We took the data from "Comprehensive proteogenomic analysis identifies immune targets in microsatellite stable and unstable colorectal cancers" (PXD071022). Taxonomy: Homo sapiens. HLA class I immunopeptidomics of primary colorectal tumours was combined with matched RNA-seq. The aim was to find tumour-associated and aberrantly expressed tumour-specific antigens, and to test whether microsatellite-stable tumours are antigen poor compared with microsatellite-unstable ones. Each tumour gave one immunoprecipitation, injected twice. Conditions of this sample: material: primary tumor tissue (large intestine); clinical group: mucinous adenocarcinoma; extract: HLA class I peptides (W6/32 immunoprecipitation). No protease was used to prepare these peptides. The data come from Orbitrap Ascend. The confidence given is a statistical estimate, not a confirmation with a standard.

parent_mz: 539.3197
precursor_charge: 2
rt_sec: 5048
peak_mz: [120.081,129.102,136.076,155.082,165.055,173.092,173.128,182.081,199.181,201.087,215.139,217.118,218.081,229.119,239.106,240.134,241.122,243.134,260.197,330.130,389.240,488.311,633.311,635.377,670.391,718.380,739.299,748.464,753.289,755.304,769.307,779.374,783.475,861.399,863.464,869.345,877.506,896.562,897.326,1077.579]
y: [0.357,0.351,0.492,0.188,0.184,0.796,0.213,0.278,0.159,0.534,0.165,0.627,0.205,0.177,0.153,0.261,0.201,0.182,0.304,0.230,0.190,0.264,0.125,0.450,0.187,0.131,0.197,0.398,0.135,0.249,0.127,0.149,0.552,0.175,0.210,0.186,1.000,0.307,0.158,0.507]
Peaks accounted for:
ion	m/z
y1 +Y	182.081
y5	635.377
y6 +I	748.464
y7 +E	877.506
b6	670.391
b7 +L	783.475
b8 +L	896.562
a2	173.128
imm(Y)	136.076
Match: SLEIRALLY (confidence 70%) or TVDRVVLLY (confidence 25%)
Different peptides fit this precursor.